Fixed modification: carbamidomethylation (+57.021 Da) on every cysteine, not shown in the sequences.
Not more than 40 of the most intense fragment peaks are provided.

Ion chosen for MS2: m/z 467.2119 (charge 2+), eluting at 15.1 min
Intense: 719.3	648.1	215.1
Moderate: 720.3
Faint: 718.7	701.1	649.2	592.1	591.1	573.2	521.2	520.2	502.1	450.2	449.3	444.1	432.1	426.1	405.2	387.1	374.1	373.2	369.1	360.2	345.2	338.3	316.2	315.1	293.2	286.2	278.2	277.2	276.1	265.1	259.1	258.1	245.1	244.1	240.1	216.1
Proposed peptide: DVAGADEEK (99%)
Modifications: none
Elemental formula: C37H60N10O18
Theoretical neutral mass: 932.4087 Da
Bond coverage: 6 of 8
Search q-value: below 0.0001
From protein: ATP-dependent zinc metalloprotease FtsH (ftsH, P37476)
Taxon: Bacillus subtilis
Precursor neutral mass: 932.409 Da
Order not fixed by the main ion series: D1-V2, E8-K9
Annotation: 276.1 y2, 405.2 y3, 520.2 y4, 591.1 y5, 648.1 y6, 719.3 y7, 360.2 y7++, 215.1 b2, 286.2 b3, 387.1 y3-H2O, 502.1 y4-H2O, 573.2 y5-H2O, 315.1 a4, 521.2 y4 13C, 592.1 y5 13C, 649.2 y6 13C, 720.3 y7 13C

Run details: The sample analysed here came from Bacillus subtilis subsp. subtilis NCIB 3610 = ATCC 6051 = DSM 10. Experimental condition: strain: NCIB 3610; material: pellicle biofilm cells; time: 32 h. Cleavage enzyme: trypsin. These are HCD spectra. The fragment scans are low resolution (about ±0.5 m/z).